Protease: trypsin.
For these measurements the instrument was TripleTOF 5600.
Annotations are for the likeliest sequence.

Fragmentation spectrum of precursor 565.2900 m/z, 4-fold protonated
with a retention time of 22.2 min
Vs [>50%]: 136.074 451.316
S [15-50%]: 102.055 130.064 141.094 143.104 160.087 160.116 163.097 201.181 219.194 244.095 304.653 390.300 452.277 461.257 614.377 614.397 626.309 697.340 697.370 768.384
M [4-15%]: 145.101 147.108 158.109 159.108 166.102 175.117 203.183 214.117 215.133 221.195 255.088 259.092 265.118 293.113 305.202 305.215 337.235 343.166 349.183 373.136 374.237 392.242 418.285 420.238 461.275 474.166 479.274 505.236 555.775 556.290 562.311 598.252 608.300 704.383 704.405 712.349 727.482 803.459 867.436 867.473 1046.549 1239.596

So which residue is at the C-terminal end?
That is lysine (K).

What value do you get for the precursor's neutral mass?
A neutral mass of 2257.131 Da follows from (m/z − 1.00728) × 4.

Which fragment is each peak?
102.055	immonium E
136.074	immonium Y
373.136	int NEE
392.242	b1
420.238	y4-NH3++
451.316	y1
461.257	b2-H2O
479.274	b2
562.311	b3-CH4SO
608.300	b3-H2O
614.377	y2
626.309	b3
697.340	b4
704.383	b5-CH4SO
768.384	b5

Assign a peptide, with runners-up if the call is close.
[iTRAQ8plex]-SSM[Oxidation]AAVNEEYELYK[iTRAQ8plex]
Reliability: 99%

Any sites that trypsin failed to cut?
No.

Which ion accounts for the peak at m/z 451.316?
At m/z 451.316: y1, corresponding to the last residue (K), charge 1+.

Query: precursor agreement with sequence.
The theoretical value, m/z 565.2922, yields a relative error of -3.9 ppm.